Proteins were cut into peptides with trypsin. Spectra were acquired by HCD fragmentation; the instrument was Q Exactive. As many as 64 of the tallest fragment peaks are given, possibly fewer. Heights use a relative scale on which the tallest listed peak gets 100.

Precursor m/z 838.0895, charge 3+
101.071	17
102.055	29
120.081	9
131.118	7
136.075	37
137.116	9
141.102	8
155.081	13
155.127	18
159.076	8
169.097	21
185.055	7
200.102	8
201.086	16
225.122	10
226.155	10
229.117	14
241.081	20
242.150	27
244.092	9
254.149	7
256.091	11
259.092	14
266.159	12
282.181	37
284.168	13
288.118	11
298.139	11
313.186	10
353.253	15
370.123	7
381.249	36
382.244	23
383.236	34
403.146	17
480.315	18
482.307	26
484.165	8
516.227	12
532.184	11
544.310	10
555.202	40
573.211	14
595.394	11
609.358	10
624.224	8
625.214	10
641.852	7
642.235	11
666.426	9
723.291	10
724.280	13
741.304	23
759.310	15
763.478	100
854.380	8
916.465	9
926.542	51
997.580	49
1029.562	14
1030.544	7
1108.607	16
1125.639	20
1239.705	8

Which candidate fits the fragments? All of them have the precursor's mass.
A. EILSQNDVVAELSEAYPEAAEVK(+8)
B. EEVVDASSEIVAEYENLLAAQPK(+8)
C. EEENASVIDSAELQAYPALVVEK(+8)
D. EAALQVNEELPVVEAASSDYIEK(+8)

Candidate C: EEENASVIDSAELQAYPALVVEK(+8).

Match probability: 99%
Labelled peaks:
m/z 155.127: y1
m/z 284.168: y2
m/z 383.236: y3
m/z 482.307: y4
m/z 595.394: y5
m/z 666.426: y6
m/z 763.478: y7
m/z 382.244: y7²⁺
m/z 926.542: y8
m/z 997.580: y9
m/z 1125.639: y10
m/z 259.092: b2
m/z 573.211: b5
m/z 759.310: b7
m/z 137.116: y1-H2O
m/z 266.159: y2-H2O
m/z 1108.607: y10-NH3
m/z 241.081: b2-H2O
m/z 370.123: b3-H2O
m/z 484.165: b4-H2O
m/z 555.202: b5-H2O
m/z 642.235: b6-H2O
m/z 741.304: b7-H2O
m/z 854.380: b8-H2O
m/z 102.055: a1
m/z 141.102: PA-CO internal
m/z 159.076: AS internal
m/z 169.097: PA internal
m/z 200.102: QA internal
m/z 201.086: AE internal
m/z 229.117: ID internal
m/z 242.150: LQ internal
m/z 244.092: EN internal
m/z 282.181: PAL internal
m/z 288.118: SAE internal
m/z 313.186: LQA internal
m/z 381.249: PALV internal
m/z 403.146: DSAE internal
m/z 480.315: PALVV internal
m/z 609.358: PALVVE internal
m/z 101.071: immonium Q
m/z 136.075: immonium Y